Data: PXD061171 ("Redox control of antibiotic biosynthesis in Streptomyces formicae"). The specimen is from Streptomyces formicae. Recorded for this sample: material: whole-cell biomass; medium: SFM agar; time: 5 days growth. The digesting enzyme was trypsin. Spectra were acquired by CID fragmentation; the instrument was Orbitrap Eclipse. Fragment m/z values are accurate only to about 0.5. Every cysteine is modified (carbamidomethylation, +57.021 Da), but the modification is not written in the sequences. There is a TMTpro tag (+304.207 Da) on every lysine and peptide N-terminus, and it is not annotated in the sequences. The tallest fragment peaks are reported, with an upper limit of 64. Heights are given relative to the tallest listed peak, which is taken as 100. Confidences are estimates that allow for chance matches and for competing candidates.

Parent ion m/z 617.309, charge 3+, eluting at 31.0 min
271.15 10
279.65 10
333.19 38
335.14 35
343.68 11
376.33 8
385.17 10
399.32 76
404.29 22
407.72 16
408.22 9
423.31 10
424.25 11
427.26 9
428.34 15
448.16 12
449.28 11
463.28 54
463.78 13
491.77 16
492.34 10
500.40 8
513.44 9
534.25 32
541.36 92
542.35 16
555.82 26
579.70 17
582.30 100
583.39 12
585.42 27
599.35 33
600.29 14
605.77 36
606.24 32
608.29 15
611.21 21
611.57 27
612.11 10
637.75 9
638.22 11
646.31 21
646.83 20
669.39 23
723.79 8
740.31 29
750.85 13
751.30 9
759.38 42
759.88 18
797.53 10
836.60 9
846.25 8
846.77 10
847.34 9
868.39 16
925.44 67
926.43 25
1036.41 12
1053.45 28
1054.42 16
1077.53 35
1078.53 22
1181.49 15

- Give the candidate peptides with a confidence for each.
  VHQQQGQEYDASR (prob. 0.99)

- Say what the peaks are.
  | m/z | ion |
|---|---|
| 271.15 | b2++ |
| 333.19 | y3 |
| 335.14 | b3++ |
| 376.33 | a1 |
| 399.32 | b4++ |
| 404.29 | b1 |
| 448.16 | y4 |
| 463.28 | y8++ or b5++ |
| 491.77 | b6++ |
| 513.44 | a2 |
| 541.36 | b2 |
| 542.35 | b2 13C |
| 555.82 | b7++ |
| 611.21 | y5 |
| 669.39 | b3 |
| 723.79 | y12++ |
| 740.31 | y6 |
| 759.38 | b10++ |
| 797.53 | b4 |
| 868.39 | y7 |
| 925.44 | y8 |
| 926.43 | y8 13C |
| 1036.41 | y9-NH3 |
| 1053.45 | y9 |
| 1054.42 | y9 13C |
| 1181.49 | y10 |